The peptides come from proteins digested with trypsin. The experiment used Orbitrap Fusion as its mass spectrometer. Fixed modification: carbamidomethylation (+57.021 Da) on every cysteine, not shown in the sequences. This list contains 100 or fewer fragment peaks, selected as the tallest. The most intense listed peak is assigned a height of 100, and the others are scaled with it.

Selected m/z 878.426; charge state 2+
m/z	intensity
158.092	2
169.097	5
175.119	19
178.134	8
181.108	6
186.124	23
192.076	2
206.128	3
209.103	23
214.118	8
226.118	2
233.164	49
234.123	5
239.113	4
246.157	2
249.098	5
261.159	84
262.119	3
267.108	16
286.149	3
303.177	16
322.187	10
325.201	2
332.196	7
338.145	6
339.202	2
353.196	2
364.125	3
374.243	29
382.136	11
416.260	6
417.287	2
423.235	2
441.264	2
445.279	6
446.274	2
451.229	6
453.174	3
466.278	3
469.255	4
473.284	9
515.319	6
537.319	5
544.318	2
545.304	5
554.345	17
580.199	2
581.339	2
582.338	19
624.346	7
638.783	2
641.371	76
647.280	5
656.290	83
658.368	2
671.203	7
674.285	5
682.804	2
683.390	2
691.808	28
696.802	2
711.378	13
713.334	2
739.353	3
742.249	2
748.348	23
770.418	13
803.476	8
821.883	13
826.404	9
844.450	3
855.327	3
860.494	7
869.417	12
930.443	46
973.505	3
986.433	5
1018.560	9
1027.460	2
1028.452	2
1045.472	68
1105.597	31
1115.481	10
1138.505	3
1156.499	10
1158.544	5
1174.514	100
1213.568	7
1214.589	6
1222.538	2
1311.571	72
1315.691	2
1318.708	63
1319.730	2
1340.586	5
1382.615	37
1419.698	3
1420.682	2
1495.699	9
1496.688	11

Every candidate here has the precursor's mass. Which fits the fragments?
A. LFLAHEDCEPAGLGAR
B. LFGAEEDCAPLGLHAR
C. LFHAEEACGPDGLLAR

A fits best. Matches (b and y ions) = 27 for A, 6 for B and 8 for C.

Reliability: 99%
Interpreted peaks: 1174.51 y11+ | 261.16 b2+ | 656.29 y12++ | 641.37 y7+ | 1311.57 y12+ | 1045.47 y10+ | 233.16 a2+ | 930.44 y9+ | 1382.62 y13+ | 374.24 b3+ | 691.81 y13++ | 209.10 internal AH | 748.35 y14++ | 582.34 b5+ | 175.12 y1+ | 554.35 a5+ | 267.11 internal HE | 303.18 y3+ | 821.88 y15++ | 711.38 b6+ | 770.42 y8+ | 869.42 precursor-H2O++ | 382.14 internal HED | 322.19 internal LAH | 1115.48 b9+ | 1156.50 y11-H2O+ | 1495.70 y14+ | 473.28 y5+ | 826.40 b7+ | 332.20 internal FLA | 624.35 y7-NH3+ | 445.28 b4+ | 416.26 y4+ | 338.15 internal AHE | 181.11 internal AH-CO | 451.23 internal LAHE | 647.28 y12-H2O++ | 249.10 internal HE-H2O | 169.10 internal PA | 986.43 b8+ | 1340.59 b12+ | 239.11 internal HE-CO | 469.26 internal FLAH | 286.15 y3-NH3+ | 364.13 internal HED-H2O | 453.17 internal AHED | 1028.45 y10-NH3+ | 1027.46 y10-H2O+ | 226.12 internal PAG | 544.32 y6+ | 683.39 a6+ | 246.16 y2+ | 158.09 y1-NH3+ | 682.80 y13-H2O++ | 339.20 internal PAGL | 417.29 a4+